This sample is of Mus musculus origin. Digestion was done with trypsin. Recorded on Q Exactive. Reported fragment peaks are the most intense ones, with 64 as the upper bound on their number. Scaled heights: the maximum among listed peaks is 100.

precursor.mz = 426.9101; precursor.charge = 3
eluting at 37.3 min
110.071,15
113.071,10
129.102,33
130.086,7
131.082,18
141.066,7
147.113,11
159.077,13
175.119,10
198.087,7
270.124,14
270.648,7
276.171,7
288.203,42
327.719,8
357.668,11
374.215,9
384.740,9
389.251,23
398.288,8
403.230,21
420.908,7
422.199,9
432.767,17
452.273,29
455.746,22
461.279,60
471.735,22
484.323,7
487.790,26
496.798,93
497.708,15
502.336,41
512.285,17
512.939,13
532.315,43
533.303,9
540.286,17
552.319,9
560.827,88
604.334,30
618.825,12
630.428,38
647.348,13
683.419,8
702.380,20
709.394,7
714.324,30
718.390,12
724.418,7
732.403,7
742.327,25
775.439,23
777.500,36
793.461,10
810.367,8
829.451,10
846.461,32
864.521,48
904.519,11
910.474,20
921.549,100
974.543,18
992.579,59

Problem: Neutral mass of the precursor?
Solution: Result 1277.708 Da; calc: (m/z − 1.00728) × 3.

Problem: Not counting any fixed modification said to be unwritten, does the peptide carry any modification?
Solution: No reportable modification.

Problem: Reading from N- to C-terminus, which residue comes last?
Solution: Lysine, i.e. K.

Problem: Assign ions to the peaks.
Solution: y1 147.113; y3 389.251; y4 502.336; y5 630.428; y6 777.500; y7 864.521; y7++ 432.767; y8 921.549; y8++ 461.279; y9 992.579; y9++ 496.798; y10++ 532.315; y11++ 560.827; b2 159.077; y1-H2O 129.102; y1-NH3 130.086; y4-H2O 484.323; y8-NH3 904.519; y8-H2O++ 452.273; y9-H2O++ 487.790; y11-NH3++ 552.319; b2-H2O 141.066; b3-H2O 198.087; a2 131.082; precursor-H2O+++ 420.908; internal FK 276.171

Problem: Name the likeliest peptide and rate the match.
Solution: GTGAAGSFKLNKK 0.99